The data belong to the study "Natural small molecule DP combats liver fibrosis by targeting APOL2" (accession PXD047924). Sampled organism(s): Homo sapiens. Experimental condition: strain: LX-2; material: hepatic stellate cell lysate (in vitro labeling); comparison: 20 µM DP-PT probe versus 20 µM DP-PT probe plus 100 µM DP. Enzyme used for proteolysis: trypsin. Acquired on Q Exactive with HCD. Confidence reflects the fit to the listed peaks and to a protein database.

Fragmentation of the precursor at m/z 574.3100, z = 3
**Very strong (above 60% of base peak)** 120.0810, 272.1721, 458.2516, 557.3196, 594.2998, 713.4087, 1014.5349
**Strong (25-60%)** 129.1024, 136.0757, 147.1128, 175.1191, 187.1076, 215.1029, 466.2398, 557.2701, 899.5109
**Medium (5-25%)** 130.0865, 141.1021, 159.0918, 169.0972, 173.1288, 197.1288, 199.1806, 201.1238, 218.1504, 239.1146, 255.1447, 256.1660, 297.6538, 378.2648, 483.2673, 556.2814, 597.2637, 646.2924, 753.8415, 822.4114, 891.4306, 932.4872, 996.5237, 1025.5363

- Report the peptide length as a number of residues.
  Residue count: 14.

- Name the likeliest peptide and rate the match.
  HTLNQIDSVK[Formyl]VWPR 90%

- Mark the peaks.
  W immonium (159.0918); SV-18 internal (169.0972); y1 (175.1191); SV internal (187.1076); b2 (239.1146); y2-17 (255.1447); VK[Formyl] internal (256.1660); y2 (272.1721); b5(2+) (297.6538); y3 (458.2516); b4 (466.2398); y4 (557.3196); b5 (594.2998); y5 (713.4087); b7 (822.4114); b8-18 (891.4306); y7 (899.5109); y8-18 (996.5237); y8 (1014.5349)

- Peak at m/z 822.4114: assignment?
  At m/z 822.4114 the ion is b7, which denotes the first 7 residues (HTLNQID), charge 1+.